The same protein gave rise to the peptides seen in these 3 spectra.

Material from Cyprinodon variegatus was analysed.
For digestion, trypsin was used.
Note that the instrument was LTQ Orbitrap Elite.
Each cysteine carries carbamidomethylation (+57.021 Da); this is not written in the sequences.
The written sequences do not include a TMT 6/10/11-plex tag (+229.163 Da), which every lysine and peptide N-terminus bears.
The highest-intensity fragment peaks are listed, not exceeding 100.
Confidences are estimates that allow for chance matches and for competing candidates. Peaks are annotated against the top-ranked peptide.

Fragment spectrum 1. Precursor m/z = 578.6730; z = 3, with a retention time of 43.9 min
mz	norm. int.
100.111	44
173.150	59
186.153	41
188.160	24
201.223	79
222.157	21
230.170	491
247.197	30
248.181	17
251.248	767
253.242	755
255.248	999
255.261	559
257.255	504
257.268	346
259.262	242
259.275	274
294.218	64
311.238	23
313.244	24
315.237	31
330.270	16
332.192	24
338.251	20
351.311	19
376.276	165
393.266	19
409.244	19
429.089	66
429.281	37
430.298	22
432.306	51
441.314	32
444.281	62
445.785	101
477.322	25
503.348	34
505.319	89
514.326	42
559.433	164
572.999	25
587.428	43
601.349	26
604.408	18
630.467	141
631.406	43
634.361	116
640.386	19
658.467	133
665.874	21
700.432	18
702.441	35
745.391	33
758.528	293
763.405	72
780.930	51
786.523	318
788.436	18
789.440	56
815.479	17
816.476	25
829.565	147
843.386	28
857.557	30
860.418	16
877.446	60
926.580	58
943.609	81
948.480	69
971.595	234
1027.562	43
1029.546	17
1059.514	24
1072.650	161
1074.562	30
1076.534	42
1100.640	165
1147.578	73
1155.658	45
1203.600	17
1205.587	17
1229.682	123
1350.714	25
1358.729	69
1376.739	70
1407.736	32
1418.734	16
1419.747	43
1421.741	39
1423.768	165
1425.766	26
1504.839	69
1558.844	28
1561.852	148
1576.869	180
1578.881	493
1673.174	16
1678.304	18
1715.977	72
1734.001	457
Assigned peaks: 376.28: y(1) +K, 505.32: y(2) +E, 634.36: y(3) +E, 763.41: y(4) +E, 877.45: y(5) +N, 948.48: y(6) +A, 1076.53: y(7) +Q, 1147.58: y(8) +A, 587.43: b(1) +K, 294.22: b(1)^2, 658.47: b(2) +A, 786.52: b(3) +Q, 857.56: b(4) +A, 429.28: b(4)^2, 971.60: b(5) +N, 1100.64: b(6) +E, 1229.68: b(7) +E, 1358.73: b(8) +E, 745.39: y(4)-H2O, 860.42: y(5)-NH3, 1059.51: y(7)-NH3, 559.43: a(1), 630.47: a(2), 758.53: a(3), 829.57: a(4), 943.61: a(5), 1072.65: a(6), 573.00: p-NH3^3, 1734.00: p, 230.17: cleaved tag
Candidate: KAQANEEEK
Assignment confidence: very strong

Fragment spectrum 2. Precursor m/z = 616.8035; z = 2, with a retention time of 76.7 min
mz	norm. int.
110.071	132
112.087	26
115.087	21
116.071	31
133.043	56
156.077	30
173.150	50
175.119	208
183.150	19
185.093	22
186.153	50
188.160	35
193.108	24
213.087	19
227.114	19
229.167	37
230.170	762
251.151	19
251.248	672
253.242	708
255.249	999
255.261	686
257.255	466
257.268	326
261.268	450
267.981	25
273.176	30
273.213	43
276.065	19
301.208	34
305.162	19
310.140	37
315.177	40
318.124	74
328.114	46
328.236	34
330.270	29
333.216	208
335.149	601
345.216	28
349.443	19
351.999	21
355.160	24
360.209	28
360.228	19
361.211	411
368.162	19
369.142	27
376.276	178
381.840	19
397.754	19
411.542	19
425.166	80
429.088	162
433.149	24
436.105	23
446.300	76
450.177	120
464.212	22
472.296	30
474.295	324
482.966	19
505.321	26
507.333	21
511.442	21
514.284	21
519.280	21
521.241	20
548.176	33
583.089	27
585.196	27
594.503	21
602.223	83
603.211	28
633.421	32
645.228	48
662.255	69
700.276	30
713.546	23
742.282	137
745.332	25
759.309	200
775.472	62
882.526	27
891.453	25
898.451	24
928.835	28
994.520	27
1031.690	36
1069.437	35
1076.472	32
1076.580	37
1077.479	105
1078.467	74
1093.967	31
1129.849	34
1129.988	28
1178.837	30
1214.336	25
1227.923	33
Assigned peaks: 175.12: y(1) +R, 335.15: y(2) +C, 450.18: y(3) +D, 662.26: y(5) +PD, 759.31: y(6) +P, 361.21: b(1) +M, 474.30: b(2) +L, 898.45: b(6), 318.12: y(2)-NH3, 433.15: y(3)-NH3, 548.18: y(4)-NH3, 645.23: y(5)-NH3, 742.28: y(6)-NH3, 333.22: a(1), 446.30: a(2), 310.14: int(PPD), 328.11: int(PDD), 425.17: int(PPDD), 585.20: int(PPDDC), 112.09: immonium R-NH3, 133.04: immonium C(cam), 230.17: cleaved tag
Candidate: MLPPDDCR
Assignment confidence: very strong

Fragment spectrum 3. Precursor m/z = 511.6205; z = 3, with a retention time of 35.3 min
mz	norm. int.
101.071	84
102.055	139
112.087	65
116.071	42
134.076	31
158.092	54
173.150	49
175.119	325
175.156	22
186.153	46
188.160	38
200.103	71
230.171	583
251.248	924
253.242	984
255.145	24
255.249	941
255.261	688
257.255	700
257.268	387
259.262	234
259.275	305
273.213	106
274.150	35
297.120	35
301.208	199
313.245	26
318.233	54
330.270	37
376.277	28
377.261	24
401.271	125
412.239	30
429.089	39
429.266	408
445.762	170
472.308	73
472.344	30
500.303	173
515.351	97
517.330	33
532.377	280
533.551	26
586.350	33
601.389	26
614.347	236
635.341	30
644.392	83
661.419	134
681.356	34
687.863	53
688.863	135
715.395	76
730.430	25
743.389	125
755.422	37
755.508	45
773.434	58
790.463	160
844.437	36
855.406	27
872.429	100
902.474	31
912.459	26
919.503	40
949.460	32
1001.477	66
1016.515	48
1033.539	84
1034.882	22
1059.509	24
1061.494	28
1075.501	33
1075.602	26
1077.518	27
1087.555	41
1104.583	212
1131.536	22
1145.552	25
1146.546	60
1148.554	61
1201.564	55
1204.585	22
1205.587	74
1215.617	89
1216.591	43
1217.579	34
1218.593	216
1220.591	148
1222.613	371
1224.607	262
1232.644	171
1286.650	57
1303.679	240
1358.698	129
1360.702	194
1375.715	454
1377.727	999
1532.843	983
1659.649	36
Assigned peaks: 175.12: y(1) +R, 532.38: y(2) +K, 661.42: y(3) +E, 790.46: y(4) +E, 919.50: y(5) +E, 1033.54: y(6) +N, 1104.58: y(7) +A, 1232.64: y(8) +Q, 301.21: b(1) +A, 429.27: b(2) +Q, 500.30: b(3) +A, 614.35: b(4) +N, 743.39: b(5) +E, 872.43: b(6) +E, 1001.48: b(7) +E, 158.09: y(1)-NH3, 515.35: y(2)-NH3, 644.39: y(3)-NH3, 773.43: y(4)-NH3, 902.47: y(5)-NH3, 1016.52: y(6)-NH3, 1087.56: y(7)-NH3, 1215.62: y(8)-NH3, 412.24: b(2)-NH3, 855.41: b(6)-NH3, 273.21: a(1), 401.27: a(2), 472.31: a(3), 586.35: a(4), 715.40: a(5), 844.44: a(6), 1532.84: p, 101.07: immonium Q, 102.06: immonium E, 112.09: immonium R-NH3, 230.17: cleaved tag
Candidate: AQANEEEKR
Assignment confidence: very strong

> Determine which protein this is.
Cofilin 1 (A0A3Q2ED30).

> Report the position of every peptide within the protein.
KAQANEEEK (22-30), AQANEEEKR (23-31), MLPPDDCR (75-82).

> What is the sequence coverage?
18 of 167 residues covered (11%).